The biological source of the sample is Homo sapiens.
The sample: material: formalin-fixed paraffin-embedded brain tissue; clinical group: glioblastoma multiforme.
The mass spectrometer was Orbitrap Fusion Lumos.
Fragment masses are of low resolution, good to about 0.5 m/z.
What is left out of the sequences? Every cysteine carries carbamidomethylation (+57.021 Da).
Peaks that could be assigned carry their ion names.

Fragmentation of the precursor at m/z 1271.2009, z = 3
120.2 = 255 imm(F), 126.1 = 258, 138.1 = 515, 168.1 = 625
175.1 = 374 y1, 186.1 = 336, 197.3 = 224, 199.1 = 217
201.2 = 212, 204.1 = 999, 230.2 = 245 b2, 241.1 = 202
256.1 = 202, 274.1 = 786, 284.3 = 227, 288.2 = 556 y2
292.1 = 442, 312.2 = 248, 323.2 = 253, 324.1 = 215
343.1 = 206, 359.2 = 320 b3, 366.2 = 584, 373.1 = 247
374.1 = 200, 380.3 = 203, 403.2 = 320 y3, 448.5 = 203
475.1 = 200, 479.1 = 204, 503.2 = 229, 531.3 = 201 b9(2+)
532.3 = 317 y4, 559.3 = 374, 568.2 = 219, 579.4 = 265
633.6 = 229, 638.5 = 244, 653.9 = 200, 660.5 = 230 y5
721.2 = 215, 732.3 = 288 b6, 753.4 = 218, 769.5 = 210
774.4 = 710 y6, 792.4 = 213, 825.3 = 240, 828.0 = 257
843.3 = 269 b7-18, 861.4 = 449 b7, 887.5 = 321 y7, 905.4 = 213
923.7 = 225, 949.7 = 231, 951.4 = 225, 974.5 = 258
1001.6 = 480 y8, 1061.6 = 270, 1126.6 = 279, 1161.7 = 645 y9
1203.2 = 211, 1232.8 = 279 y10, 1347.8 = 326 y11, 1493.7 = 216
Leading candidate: TQEDEEEISTS(ph)PGVSEFVSDAFDACNLNQEDLR - 50%; else TQEDEEEISTSPGVSEFVS(ph)DAFDACNLNQEDLR - 25%; else TQEDEEEISTSPGVS(ph)EFVSDAFDACNLNQEDLR - 15%; else TQEDEEEIST(ph)SPGVSEFVSDAFDACNLNQEDLR - 10%
Same sequence; the site is what is uncertain.
Protein match: Synapse-associated protein 1 (SYAP1, Q96A49) | Organism: Homo sapiens | Precursor neutral mass: 3810.581 Da